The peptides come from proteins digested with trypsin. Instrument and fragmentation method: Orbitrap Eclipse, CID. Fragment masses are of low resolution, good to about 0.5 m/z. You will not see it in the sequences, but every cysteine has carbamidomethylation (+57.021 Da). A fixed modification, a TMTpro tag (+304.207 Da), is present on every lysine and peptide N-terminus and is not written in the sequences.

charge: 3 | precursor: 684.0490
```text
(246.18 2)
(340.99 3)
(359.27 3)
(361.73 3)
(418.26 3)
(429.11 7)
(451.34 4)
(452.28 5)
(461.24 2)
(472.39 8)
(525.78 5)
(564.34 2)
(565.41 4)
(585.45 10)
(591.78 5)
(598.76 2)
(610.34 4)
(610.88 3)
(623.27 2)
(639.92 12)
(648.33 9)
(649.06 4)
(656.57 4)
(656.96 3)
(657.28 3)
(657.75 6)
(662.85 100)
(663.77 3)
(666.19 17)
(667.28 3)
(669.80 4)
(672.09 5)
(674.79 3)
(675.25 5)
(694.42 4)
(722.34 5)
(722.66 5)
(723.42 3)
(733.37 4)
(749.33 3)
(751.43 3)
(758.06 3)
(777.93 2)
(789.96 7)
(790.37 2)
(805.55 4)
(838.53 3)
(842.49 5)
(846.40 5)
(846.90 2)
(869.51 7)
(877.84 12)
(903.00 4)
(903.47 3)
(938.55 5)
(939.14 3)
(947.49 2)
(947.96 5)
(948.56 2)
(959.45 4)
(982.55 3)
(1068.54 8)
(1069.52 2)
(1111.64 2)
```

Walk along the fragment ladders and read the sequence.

The precursor's neutral mass is 2049.125 Da, given m/z 684.0490 and charge 3+.

y series (read from the C-terminus; start 19.018, water plus a proton):
y2 246.18: +227.16 = perhaps A + R, or L/I + N, or Q + V (order unknown)
y3 359.27: +113.09 = L/I
y4 472.39: +113.12 = L/I
y5 585.45: +113.06 = L/I
y7 869.51: +284.06 = perhaps F + H, or H + M(+15.99), or Q + R (order unknown)
y8 982.55: +113.04 = L/I
y9 1111.64: +129.09 = E
Delta (MH+ - last y): 938.49 = a gap of unknown composition

In the b series, reading runs from the N-terminus and begins at a proton (1.007):
b1 418.26: +417.25 = L/I with the terminal +304.21
b2 565.41: +147.15 = F
b3 694.42: +129.01 = E
b4 751.43: +57.01 = G
b5 838.53: +87.10 = S
b7 1068.54: +230.01 = perhaps D + D, or E + T, or M + V (order unknown)

The complement of y 1111.64 lies 100.97 from b 838.53: T

From these steps alone: LFEGSTEL[284.06]LLL[227.16]. L is written for L/I.

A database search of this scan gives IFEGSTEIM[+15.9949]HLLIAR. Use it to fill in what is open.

The gap of 284.06 is M[+15.9949]H, calculated 284.094.
The gap of 227.16 is AR, calculated 227.138.
Total: 2049.125 Da calculated, 2049.125 Da from the precursor.

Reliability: 0.99
Matched peaks:
ion	m/z
y2	246.18
y3	359.27
b1	418.26
y4	472.39
b2	565.41
y5	585.45
b3	694.42
b4	751.43
b11²⁺	789.96
b5	838.53
y7	869.51
b13²⁺	903.00
b14²⁺	938.55
y8	982.55
b7	1068.54
b7 13C	1069.52
y9	1111.64